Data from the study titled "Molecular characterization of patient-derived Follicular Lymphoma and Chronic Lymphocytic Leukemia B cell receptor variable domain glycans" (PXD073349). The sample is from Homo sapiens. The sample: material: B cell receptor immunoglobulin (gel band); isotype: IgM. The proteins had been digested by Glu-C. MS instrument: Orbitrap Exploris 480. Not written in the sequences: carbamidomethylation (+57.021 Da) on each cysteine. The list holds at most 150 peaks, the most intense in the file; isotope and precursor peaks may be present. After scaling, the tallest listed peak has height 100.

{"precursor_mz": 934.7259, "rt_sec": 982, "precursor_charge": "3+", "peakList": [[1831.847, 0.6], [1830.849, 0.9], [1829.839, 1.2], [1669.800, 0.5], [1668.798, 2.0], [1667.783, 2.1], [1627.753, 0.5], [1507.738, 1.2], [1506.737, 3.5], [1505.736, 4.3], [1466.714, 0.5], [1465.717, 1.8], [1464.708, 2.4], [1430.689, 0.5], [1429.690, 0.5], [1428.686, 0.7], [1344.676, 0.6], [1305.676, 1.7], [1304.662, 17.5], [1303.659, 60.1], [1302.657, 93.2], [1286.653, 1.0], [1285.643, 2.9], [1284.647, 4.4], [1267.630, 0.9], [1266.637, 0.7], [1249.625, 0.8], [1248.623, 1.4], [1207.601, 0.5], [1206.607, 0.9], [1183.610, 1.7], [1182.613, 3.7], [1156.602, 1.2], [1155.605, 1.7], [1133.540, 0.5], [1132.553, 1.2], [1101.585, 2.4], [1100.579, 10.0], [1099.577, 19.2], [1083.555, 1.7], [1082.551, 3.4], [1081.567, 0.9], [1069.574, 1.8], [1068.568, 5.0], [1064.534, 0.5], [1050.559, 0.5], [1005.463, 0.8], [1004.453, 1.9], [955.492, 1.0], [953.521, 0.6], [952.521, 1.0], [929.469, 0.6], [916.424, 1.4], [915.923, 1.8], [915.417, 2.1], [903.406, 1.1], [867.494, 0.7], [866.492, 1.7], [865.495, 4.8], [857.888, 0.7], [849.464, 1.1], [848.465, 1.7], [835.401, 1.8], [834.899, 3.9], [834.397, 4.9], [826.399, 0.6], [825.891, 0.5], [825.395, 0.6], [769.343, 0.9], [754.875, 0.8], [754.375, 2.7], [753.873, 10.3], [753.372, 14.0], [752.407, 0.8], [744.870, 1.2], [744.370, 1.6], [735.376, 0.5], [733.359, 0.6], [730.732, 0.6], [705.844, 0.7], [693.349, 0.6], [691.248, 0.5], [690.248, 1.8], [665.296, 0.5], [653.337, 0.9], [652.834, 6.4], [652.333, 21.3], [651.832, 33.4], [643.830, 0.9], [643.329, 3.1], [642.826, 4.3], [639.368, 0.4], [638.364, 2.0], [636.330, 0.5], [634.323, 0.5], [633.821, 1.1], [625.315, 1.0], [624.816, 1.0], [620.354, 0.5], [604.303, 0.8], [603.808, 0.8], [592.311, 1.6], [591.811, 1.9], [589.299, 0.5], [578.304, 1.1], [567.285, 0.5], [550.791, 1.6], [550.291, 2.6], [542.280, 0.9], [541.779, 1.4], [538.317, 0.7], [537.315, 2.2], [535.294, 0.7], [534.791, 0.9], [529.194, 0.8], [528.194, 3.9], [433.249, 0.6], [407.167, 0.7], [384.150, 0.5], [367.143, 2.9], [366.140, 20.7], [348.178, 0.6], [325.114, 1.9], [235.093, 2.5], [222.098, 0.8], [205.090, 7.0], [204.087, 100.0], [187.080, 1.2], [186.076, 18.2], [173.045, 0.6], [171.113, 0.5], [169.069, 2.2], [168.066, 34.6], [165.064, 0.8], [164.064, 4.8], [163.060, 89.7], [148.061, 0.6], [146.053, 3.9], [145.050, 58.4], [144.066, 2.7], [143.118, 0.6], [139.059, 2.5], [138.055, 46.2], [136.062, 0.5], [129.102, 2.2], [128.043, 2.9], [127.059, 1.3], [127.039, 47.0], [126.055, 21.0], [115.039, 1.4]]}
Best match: AVKTHTN(+1702.58)ISE
Assignment confidence: fairly high, 90%
Molecular formula: C110H184N16O67
Theoretical neutral mass: 2801.1483 Da
Precursor error: +2.7 ppm
Explained intensity: 64%
Neutral mass: 2801.156 Da
Order not fixed by the main ion series: A1-H5, N7-I8, S9-E10
Annotated peaks: ox HexNAc fragment at 138.055; ox HexNAc fragment 13C at 139.059; ox HexNAc fragment at 144.066; ox HexNAc-2H2O at 168.066; ox HexNAc-2H2O 13C at 169.069; ox HexNAc-H2O at 186.076; ox HexNAc-H2O 13C at 187.080; ox HexNAc at 204.087; ox HexNAc 13C at 205.090; y2 at 235.093; ox HexHexNAc at 366.140; ox HexHexNAc 13C at 367.143; ox Hex2HexNAc at 528.194; ox Hex2HexNAc 13C at 529.194; b5 at 537.315; b5 13C at 538.317; Y0^2 at 550.291; Y0^2 13C at 550.791; b6 at 638.364; b6 13C at 639.368; Y1^2 at 651.832; Y1^2 13C at 652.333; Y1^2 13C2 at 652.834; Y1^2 13C3 at 653.337; Y2^2 at 753.372; Y2^2 13C at 753.873; Y2^2 13C2 at 754.375; Y2^2 13C3 at 754.875; Y3^2 at 834.397; Y3^2 13C at 834.899; Y3^2 13C2 at 835.401; b8-17 at 848.465; b8-17 13C at 849.464; b8 at 865.495; b8 13C at 866.492; b8 13C2 at 867.494; Y4^2 at 915.417; Y4^2 13C at 915.923; Y4^2 13C2 at 916.424; Y0 at 1099.577; Y0 13C at 1100.579; Y0 13C2 at 1101.585; Y1 at 1302.657; Y1 13C at 1303.659; Y1 13C2 at 1304.662; Y1 13C3 at 1305.676; Y2 at 1505.736; Y2 13C at 1506.737; Y2 13C2 at 1507.738; Y3 at 1667.783; Y3 13C at 1668.798; Y3 13C2 at 1669.800; Y4 at 1829.839; Y4 13C at 1830.849; Y4 13C2 at 1831.847